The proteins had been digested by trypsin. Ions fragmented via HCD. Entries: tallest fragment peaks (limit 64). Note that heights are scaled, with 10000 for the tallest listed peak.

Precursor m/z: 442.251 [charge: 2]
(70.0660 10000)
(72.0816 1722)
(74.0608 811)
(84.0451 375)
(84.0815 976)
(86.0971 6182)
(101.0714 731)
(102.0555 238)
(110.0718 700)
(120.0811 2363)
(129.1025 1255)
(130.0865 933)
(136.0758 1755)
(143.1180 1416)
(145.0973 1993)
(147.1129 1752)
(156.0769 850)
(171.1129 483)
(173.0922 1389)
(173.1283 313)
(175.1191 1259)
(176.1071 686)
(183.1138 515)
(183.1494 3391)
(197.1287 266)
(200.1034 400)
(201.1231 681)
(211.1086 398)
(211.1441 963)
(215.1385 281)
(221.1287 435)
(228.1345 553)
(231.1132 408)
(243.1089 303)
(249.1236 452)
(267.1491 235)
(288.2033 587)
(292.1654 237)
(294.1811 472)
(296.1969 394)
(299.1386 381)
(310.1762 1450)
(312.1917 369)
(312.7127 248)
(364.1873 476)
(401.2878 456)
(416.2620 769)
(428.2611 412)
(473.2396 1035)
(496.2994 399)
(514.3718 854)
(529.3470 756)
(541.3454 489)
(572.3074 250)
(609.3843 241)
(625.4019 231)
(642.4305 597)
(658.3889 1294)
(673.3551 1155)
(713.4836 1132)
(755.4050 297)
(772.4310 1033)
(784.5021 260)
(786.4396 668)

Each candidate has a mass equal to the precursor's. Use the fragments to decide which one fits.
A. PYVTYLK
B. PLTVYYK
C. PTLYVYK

Candidate B.

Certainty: 99%
Ion assignments:
m/z 70.0660: Imm-P
m/z 72.0816: Imm-V
m/z 74.0608: Imm-T
m/z 84.0815: Imm-K-NH3
m/z 86.0971: Imm-L/I
m/z 129.1025: y(1)-H2O
m/z 130.0865: y(1)-NH3
m/z 136.0758: Imm-Y
m/z 147.1129: y(1)
m/z 173.1283: internal TV-CO
m/z 183.1138: internal TV-H2O
m/z 183.1494: a(2)
m/z 197.1287: internal LT-H2O
m/z 201.1231: internal TV
m/z 211.1441: b(2)
m/z 215.1385: internal LT
m/z 292.1654: y(2)-H2O
m/z 294.1811: b(3)-H2O
m/z 310.1762: y(2)
m/z 312.1917: b(3)
m/z 364.1873: internal TVY
m/z 473.2396: y(3)
m/z 572.3074: y(4)
m/z 673.3551: y(5)
m/z 786.4396: y(6)